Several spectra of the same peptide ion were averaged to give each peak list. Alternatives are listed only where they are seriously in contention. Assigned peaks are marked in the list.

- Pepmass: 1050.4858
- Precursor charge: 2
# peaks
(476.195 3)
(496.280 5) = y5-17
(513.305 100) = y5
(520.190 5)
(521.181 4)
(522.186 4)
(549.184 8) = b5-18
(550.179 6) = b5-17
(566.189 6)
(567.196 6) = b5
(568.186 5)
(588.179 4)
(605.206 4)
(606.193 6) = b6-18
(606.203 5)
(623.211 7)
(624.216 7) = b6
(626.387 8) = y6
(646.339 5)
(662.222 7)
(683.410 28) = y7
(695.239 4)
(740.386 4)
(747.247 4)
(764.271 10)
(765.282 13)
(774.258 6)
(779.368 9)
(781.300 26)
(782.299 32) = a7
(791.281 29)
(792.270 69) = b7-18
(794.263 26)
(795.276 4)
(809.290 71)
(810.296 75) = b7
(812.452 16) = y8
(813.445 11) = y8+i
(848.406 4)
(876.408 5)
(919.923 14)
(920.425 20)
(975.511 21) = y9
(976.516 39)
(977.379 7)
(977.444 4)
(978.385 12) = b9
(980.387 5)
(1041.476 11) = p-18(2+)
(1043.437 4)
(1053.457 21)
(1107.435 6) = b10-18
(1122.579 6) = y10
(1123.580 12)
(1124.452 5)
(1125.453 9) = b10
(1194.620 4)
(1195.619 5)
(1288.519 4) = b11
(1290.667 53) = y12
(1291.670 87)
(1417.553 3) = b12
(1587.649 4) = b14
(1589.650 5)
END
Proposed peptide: FN[+0.9840]SGC[+57.0215]GWPAFYEGLPGAIR, 99%
Calculated monoisotopic mass: 2098.9571 Da
Explained intensity: 50%

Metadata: organism=Zea mays. Tandem mass spectra were obtained by CID.